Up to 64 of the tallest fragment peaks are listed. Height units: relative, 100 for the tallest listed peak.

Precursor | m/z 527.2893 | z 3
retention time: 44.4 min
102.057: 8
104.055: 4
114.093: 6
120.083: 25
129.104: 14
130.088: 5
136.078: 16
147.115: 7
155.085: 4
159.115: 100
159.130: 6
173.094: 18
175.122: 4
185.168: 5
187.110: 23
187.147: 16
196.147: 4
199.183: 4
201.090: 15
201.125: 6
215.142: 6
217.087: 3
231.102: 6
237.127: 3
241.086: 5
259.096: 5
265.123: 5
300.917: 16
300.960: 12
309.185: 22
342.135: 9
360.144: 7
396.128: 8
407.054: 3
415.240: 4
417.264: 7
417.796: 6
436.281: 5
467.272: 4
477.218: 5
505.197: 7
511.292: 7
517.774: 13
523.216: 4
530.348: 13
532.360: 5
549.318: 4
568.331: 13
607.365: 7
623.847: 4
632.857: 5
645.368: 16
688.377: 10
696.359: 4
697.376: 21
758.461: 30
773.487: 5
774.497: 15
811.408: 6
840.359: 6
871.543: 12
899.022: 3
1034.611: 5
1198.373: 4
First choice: SVEETYILDINRK - almost certain, 99%
Monoisotopic mass: 1578.8253 Da; Precursor error: +13.1 ppm; Matched intensity: 54%; Observed mass: 1578.846 Da
Fragment annotation:
102.057: 8 (E immonium)
104.055: 4 (none)
114.093: 6 (none)
120.083: 25 (none)
129.104: 14 (y_1-H2O+)
130.088: 5 (y_1-NH3+)
136.078: 16 (Y immonium)
147.115: 7 (y_1+)
155.085: 4 (none)
159.115: 100 (a_2+)
159.130: 6 (none)
173.094: 18 (none)
175.122: 4 (none)
185.168: 5 (none)
187.110: 23 (b_2+)
187.147: 16 (none)
196.147: 4 (none)
199.183: 4 (none)
201.090: 15 (none)
201.125: 6 (none)
215.142: 6 (none)
217.087: 3 (none)
231.102: 6 (internal-ET)
237.127: 3 (internal-TY-CO)
241.086: 5 (internal-EE-H2O)
259.096: 5 (internal-EE)
265.123: 5 (internal-TY)
300.917: 16 (none)
300.960: 12 (none)
309.185: 22 (none)
342.135: 9 (internal-EET-H2O)
360.144: 7 (internal-EET)
396.128: 8 (none)
407.054: 3 (none)
415.240: 4 (none)
417.264: 7 (y_3+)
417.796: 6 (none)
436.281: 5 (y_7++)
467.272: 4 (none)
477.218: 5 (none)
505.197: 7 (none)
511.292: 7 (none)
517.774: 13 (none)
523.216: 4 (none)
530.348: 13 (y_4+)
532.360: 5 (none)
549.318: 4 (none)
568.331: 13 (y_9++)
607.365: 7 (none)
623.847: 4 (y_10-H2O++)
632.857: 5 (y_10++)
645.368: 16 (y_5+)
688.377: 10 (y_11-H2O++)
696.359: 4 (none)
697.376: 21 (y_11++)
758.461: 30 (y_6+)
773.487: 5 (none)
774.497: 15 (none)
811.408: 6 (none)
840.359: 6 (none)
871.543: 12 (y_7+)
899.022: 3 (none)
1034.611: 5 (y_8+)
1198.373: 4 (none)

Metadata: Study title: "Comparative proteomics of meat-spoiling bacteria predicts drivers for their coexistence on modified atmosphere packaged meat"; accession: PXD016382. Conditions of this sample: material: bacterial cells; medium: meat simulation medium; time: exponential growth phase. For digestion, trypsin was used. Instrument used: Q Exactive HF-X. Fragmentation used: HCD.